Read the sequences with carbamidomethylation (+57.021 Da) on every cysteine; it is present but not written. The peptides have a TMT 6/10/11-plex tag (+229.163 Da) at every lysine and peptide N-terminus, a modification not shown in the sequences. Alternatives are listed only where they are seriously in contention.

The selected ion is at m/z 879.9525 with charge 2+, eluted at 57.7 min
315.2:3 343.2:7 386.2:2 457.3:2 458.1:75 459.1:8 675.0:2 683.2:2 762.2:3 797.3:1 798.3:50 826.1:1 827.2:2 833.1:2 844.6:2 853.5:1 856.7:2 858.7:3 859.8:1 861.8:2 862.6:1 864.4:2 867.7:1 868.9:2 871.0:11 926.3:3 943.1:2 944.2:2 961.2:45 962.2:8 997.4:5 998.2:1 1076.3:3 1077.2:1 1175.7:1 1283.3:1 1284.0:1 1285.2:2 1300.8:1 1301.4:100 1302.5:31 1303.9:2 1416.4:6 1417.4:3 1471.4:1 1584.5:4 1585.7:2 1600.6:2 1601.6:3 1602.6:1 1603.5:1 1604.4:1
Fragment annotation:
* 762.2 = y7
* 961.2 = y9 +QA
* 1076.3 = y10 +D
* 1301.4 = y12 +PQ
* 1416.4 = y13 +D
* 343.2 = b1 +L
* 458.1 = b2 +D
* 798.3 = b5 +PQD
* 926.3 = b6 +Q
* 997.4 = b7 +A
* 1584.5 = b13
* 944.2 = y9-17
* 315.2 = a1
* 871.0 = precursor-18^2
* 459.1 = b2+i
* 962.2 = y9+i
* 1077.2 = y10+i
* 1302.5 = y12+i
* 1417.4 = y13+i
Call: LDPQDQASGGSWIR, probability 0.99
PTMs: only the fixed ones
Elemental formula: C73[13C]4H120N21[15N]O25
Mass error: +0.3 ppm
Bonds covered: 7 of 13
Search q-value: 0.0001
From protein: Armadillo repeat containing, X-linked 4 (Armcx4, E9PWM3)
Species: Mus musculus
Stretches of unproven order: P3-Q4, S8-I13

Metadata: Sample species: Mus musculus. The study asks how loss of sacsin, the protein mutated in the inherited cerebellar ataxia ARSACS, causes cellular deficits. Sacsin knockout and wild type human SH-SY5Y cells and mouse primary cortical neurons were profiled by proteome, phosphoproteome, kinome and surfaceome analyses. The single run here is a TMT-multiplexed primary neuron proteome search result that combines both genotypes. The digestion used trypsin. Ion dissociation was performed by CID. Fragment m/z values are accurate only to about 0.5.